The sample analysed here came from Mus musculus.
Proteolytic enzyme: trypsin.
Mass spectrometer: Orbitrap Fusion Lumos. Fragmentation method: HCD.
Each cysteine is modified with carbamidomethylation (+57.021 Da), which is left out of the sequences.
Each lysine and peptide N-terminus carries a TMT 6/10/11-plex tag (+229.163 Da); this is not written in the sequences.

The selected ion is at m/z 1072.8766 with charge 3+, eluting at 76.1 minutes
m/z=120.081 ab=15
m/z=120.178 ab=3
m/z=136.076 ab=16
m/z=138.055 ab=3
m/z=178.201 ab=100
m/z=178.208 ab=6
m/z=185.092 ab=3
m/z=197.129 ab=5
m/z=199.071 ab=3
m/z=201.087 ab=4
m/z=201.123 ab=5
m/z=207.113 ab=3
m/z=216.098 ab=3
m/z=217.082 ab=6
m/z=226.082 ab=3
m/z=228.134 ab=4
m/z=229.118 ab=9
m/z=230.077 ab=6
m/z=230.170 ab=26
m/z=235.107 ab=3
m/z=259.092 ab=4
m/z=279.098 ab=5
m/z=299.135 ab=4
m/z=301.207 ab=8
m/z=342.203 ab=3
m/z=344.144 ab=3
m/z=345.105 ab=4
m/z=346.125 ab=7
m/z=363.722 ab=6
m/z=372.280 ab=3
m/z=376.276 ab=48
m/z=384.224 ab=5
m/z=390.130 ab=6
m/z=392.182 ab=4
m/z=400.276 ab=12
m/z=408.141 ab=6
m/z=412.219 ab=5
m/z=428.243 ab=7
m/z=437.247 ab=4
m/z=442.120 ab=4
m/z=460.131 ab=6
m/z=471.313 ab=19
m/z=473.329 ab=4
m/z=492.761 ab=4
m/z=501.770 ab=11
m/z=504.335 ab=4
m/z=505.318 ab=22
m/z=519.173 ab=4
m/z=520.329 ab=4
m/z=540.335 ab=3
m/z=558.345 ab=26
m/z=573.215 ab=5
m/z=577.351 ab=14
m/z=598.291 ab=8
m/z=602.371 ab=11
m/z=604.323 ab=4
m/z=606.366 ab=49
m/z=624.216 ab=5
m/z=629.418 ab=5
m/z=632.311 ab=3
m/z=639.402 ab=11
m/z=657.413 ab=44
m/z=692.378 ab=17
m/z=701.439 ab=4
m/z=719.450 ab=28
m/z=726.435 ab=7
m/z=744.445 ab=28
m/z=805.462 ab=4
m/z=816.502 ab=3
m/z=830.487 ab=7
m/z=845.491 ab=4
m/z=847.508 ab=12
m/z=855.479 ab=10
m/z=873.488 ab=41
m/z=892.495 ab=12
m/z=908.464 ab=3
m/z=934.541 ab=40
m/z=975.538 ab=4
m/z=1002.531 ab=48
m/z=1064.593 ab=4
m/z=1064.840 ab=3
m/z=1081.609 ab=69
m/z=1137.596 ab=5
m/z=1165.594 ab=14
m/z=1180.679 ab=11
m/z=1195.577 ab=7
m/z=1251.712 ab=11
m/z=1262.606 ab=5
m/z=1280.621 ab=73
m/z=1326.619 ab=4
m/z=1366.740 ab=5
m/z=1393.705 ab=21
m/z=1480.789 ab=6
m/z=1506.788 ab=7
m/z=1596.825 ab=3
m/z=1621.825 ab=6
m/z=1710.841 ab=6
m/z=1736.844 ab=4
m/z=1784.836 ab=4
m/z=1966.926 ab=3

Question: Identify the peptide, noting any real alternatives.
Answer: AVASVSEEYDLLDDGGDAVFSQLTEK
Confidence: 99%

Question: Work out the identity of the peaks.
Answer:
* 120.081 = imm(F)
* 136.076 = imm(Y)
* 199.071 = int SE-H2O
* 201.123 = int DL-CO
* 207.113 = int FS-CO
* 216.098 = int SQ
* 217.082 = int SE
* 229.118 = int DL
* 230.077 = int DGG
* 230.170 = intact tag
* 235.107 = int FS
* 259.092 = int EE
* 279.098 = int YD
* 301.207 = b1
* 342.203 = int DLL
* 344.144 = int LDD
* 345.105 = int DDGG
* 346.125 = int SEE
* 372.280 = a2
* 376.276 = y1
* 390.130 = int EYD-H2O
* 392.182 = int YDL
* 400.276 = b2
* 408.141 = int EYD
* 471.313 = b3
* 505.318 = y2
* 540.335 = b4-H2O
* 558.345 = b4
* 606.366 = y3
* 629.418 = a5
* 639.402 = b5-H2O
* 657.413 = b5
* 701.439 = y4-H2O
* 719.450 = y4
* 726.435 = b6-H2O
* 744.445 = b6
* 830.487 = y5-NH3
* 845.491 = a7
* 847.508 = y5
* 855.479 = b7-H2O
* 873.488 = b7
* 934.541 = y6
* 1002.531 = b8
* 1081.609 = y7
* 1137.596 = a9
* 1165.594 = b9
* 1180.679 = y8
* 1251.712 = y9
* 1262.606 = b10-H2O
* 1280.621 = b10
* 1366.740 = y10
* 1393.705 = b11
* 1480.789 = y12
* 1506.788 = b12
* 1621.825 = b13
* 1710.841 = y14
* 1736.844 = b14

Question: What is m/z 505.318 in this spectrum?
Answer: The peak at m/z 505.318 is assigned to y2, which represents the last 2 residues (EK), charge 1+.

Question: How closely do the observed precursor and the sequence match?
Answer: A theoretical m/z of 1072.8782 puts the error at -1.5 ppm.

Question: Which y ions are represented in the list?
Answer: y1, y2, y3, y4, y5, y6, y7, y8, y9, y10, y12 and y14.